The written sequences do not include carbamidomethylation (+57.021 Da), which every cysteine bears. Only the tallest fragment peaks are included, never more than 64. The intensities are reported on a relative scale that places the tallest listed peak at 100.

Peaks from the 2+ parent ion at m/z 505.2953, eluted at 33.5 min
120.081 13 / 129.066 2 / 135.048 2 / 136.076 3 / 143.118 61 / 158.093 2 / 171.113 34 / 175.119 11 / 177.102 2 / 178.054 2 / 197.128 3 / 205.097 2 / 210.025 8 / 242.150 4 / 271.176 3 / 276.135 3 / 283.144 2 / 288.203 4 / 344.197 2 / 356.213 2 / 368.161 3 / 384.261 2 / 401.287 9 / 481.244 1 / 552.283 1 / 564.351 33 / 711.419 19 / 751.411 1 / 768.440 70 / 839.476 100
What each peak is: 175.119: y1 +R | 288.203: y2 +L | 401.287: y3 +L | 564.351: y4 +Y | 711.419: y5 +F | 356.213: y5++ | 768.440: y6 +G | 839.476: y7 +A | 171.113: b2 +GL | 242.150: b3 +A | 158.093: y1-NH3 | 271.176: y2-NH3 | 384.261: y3-NH3 | 751.411: y6-NH3 | 143.118: a2 | 129.066: internal AG | 177.102: internal GF-CO | 205.097: internal GF | 276.135: internal AGF | 368.161: internal GFY | 481.244: internal GFYL | 120.081: F immonium | 136.076: Y immonium
Best hit: GLAGFYLLR, 99%
PTMs: none
Calculated mass: 1008.5757 Da
Precursor mass error: +0.4 ppm
Share of listed intensity explained: 95%
Bonds covered: 7 of 8
Protein: Twinarginine translocation pathway protein, putative (ACA1_068450, L8HFQ2)
Observed mass: 1008.576 Da

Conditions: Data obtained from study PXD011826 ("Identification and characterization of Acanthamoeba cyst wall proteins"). The biological material was derived from Acanthamoeba castellanii str. Neff. Proteolysis was carried out with trypsin.